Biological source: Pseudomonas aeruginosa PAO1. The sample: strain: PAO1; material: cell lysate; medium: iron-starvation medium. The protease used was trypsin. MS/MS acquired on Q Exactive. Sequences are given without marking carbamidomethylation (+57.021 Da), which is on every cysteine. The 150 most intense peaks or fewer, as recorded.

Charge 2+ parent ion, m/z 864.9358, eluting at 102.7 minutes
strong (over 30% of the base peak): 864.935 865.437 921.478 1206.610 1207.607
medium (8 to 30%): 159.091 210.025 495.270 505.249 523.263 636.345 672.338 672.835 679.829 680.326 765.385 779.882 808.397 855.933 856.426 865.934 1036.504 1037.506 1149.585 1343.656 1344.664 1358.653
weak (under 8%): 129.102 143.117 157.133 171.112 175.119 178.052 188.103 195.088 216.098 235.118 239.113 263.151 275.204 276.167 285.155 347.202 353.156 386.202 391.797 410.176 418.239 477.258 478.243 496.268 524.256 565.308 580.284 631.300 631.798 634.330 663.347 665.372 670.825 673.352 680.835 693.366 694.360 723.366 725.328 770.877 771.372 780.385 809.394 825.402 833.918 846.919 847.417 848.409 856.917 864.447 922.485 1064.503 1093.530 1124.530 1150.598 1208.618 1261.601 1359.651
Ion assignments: 143.117 [a(2)], 171.112 [b(2)], 175.119 [y(1)], 188.103 [int. NT-CO], 195.088 [int. HG], 216.098 [int. NT], 239.113 [int. TH], 276.167 [y(2)], 285.155 [b(3)], 347.202 [y(3)], 353.156 [int. NTH], 386.202 [b(4)], 410.176 [int. NTHG], 418.239 [y(4)], 495.270 [a(5)], 505.249 [b(5)-H2O], 523.263 [b(5)], 565.308 [y(5)], 580.284 [b(6)], 636.345 [y(6)], 665.372 [a(7)], 672.338 [y(13)++], 672.835 [y(13)++ isotope], 693.366 [b(7)], 765.385 [y(7)], 770.877 [y(15)-H2O++], 771.372 [y(15)-NH3++], 779.882 [y(15)++], 780.385 [y(15)++ isotope], 808.397 [b(8)], 809.394 [b(8) isotope], 855.933 [prec-H2O++], 864.935 [prec++], 865.437 [prec++ isotope], 865.934 [prec++ 2nd isotope], 921.478 [y(9)], 922.485 [y(9) isotope], 1036.504 [y(10)], 1037.506 [y(10) isotope], 1093.530 [b(11)], 1149.585 [y(11)], 1150.598 [y(11) isotope], 1206.610 [y(12)], 1207.607 [y(12) isotope], 1208.618 [y(12) 2nd isotope], 1343.656 [y(13)], 1344.664 [y(13) isotope]
Best hit: GINTHGLDGVEAFAATR - confident, 99%
Modified residues: none
Monoisotopic mass: 1727.8591 Da
Explained intensity: 80%
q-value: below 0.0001
Species: Pseudomonas aeruginosa
Neutral mass: 1727.857 Da
Stretches of unproven order: G1-I2, G9-V10